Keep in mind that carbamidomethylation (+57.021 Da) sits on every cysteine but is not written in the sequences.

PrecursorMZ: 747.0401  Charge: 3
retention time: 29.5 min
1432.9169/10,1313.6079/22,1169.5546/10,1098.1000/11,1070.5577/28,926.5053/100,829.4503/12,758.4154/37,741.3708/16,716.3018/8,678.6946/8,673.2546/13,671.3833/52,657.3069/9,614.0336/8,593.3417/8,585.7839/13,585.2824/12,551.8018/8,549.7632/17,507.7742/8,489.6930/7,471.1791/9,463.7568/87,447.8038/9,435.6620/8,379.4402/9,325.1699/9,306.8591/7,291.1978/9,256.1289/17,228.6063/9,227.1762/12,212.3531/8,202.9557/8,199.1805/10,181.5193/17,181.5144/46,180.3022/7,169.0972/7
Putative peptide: LLAQQSGGGGNDAGSPASPSLAQR, fairly high
PTMs: none
Calculated monoisotopic mass: 2238.0989 Da
Intensity explained: 58%
Bond coverage: 6 of 23
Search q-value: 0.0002
From protein: EF-hand domain-containing protein (CHLRE_17g718900v5, A0A2K3CQ62)
Residues: 1056-1079
Order taken from the database: A3-A13, G14-S15, P19-R24
Fragment ions: 926.5053 = y9 | 463.7568 = y9++ | 671.3833 = y6 | 758.4154 = y7 | 1070.5577 = y11 | 1313.6079 = b15 | 256.1289 = int. SPA | 741.3708 = prec-NH3+++ | 829.4503 = y8 | 227.1762 = b2 | 199.1805 = a2 | 1169.5546 = b13 | 169.0972 = int. PA

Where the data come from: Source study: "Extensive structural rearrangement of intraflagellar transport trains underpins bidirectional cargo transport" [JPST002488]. The biological source of the sample is Chlamydomonas reinhardtii. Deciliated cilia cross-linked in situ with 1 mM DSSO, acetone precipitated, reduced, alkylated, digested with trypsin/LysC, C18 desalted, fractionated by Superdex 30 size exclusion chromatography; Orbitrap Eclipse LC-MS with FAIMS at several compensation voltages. Recorded for this sample: strain: CC-4422 (dhc1b-3, mt+); genotype: dhc1b-3 temperature-sensitive dynein-2 heavy chain mutant; material: cilia; treatment: 34 °C for 10 hours, in situ DSSO cross-linking; medium: Tris-acetate-phosphate (TAP); extract: DSSO cross-linked peptides, size exclusion chromatography fraction; fraction: SEC C4. Enzymatic digestion was performed using trypsin. Spectrometer: Orbitrap Eclipse.